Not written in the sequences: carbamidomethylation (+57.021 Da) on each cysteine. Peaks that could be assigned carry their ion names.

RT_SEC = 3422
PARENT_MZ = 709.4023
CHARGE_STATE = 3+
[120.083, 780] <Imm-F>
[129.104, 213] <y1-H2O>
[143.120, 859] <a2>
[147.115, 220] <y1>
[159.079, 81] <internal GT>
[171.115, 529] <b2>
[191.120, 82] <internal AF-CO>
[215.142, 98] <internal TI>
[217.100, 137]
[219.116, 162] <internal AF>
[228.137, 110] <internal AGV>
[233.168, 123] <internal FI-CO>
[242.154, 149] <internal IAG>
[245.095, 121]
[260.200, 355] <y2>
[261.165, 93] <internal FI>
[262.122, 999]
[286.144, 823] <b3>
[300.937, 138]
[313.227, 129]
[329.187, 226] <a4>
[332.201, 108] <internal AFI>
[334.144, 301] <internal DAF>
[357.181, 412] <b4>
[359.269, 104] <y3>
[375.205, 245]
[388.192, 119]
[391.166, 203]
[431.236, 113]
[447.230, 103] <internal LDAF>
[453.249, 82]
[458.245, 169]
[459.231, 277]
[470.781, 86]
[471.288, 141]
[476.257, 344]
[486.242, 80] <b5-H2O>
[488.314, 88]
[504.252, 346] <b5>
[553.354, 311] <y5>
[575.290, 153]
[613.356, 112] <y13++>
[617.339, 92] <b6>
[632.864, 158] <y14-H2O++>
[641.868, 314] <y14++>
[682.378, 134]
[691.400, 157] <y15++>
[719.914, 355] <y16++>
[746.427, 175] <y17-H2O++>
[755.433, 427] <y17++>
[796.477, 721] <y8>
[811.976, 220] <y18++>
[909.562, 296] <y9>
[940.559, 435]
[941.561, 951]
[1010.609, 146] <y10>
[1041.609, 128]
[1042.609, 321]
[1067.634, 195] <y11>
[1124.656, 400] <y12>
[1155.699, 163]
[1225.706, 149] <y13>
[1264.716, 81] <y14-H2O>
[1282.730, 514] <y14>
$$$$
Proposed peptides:
- GLDAFIAGVGTGGTISGVGHVLK [near certain, 99%]
PTMs: none; Chemical formula: C95H156N26O29; Calculated monoisotopic mass: 2125.1532 Da; Bond coverage: 18 of 22; Source protein: Cysteine synthase (cysK, A0A2X0PVX8); Residues: 169-191; Observed mass: 2125.185 Da
Probable second peptide in the scan: FNLTPNQIIDLK (2+, m/z 708.41): 262.122 b2 | 375.205 b3 | 476.257 b4 | 488.314 y4 | 940.559 y8 | 1041.609 y9

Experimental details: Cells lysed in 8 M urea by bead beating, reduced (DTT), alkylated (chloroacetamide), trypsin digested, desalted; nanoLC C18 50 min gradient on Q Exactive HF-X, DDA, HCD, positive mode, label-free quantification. The sample: material: bacterial cells; medium: meat simulation medium; time: exponential growth phase. The proteins underwent trypsin digestion. Peptides were fragmented with HCD and the spectra were recorded on Q Exactive HF-X.